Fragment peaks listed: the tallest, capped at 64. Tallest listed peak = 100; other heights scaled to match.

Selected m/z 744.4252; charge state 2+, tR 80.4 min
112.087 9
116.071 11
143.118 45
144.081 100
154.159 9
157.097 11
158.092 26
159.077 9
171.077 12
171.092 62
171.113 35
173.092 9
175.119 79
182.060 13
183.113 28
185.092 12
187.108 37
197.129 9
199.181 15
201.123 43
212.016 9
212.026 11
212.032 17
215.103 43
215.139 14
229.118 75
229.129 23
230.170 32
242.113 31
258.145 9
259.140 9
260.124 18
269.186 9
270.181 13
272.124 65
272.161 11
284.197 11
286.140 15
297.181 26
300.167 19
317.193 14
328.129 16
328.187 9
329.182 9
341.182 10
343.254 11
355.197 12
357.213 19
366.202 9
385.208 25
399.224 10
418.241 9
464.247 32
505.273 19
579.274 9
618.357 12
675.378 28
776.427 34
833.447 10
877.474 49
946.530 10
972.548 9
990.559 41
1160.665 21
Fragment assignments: [(112.087, "imm. R-NH3"), (158.092, "y1-NH3"), (175.119, "y1"), (201.123, "a2"), (229.118, "b2"), (229.129, "y2-NH3"), (242.113, "internal TTG-H2O"), (258.145, "internal GLS"), (260.124, "internal TTG"), (270.181, "internal VGI"), (272.124, "internal DVG"), (272.161, "internal TGL"), (284.197, "internal GIL"), (300.167, "y3-NH3"), (317.193, "y3"), (328.187, "b3"), (357.213, "a4"), (385.208, "b4"), (418.241, "y4"), (505.273, "y5"), (618.357, "y6"), (675.378, "y7"), (776.427, "y8"), (877.474, "y9"), (972.548, "y10-H2O"), (990.559, "y10"), (1160.665, "y12")]
ID: IDVGILTTGLSTAAR - almost certain
PTMs: none
Formula: C64H114N18O22
Precursor error: +0.2 ppm
Intensity explained: 49%
Cleavages seen: 12 of 14
Protein: DNA replication licensing factor MCM4 (dpa, Q26454)
Position in protein: 783-797
Taxon: Drosophila melanogaster
Observed mass: 1486.836 Da
Order not shown by the fragments: I1-D2

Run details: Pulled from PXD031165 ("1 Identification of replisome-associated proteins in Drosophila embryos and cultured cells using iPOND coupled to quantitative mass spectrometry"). Sample source (organism): Drosophila melanogaster. EdU pulse (about 10 min) or thymidine chase (30 min), formaldehyde fixation, click biotinylation, streptavidin capture; trypsin digestion, TMT10plex labelling, MudPIT LC-MS/MS on Exploris 480 (embryos) or Q Exactive HF (S2 cells), Proteome Discoverer search results. Sample details: material: whole embryos; time: 3-5 h after egg laying (post-MZT); extract: iPOND streptavidin pull-down of EdU-labelled nascent chromatin; multiplexed conditions: EdU pulse and thymidine chase replicates. Protein digestion was performed with trypsin. The fragmentation method was HCD.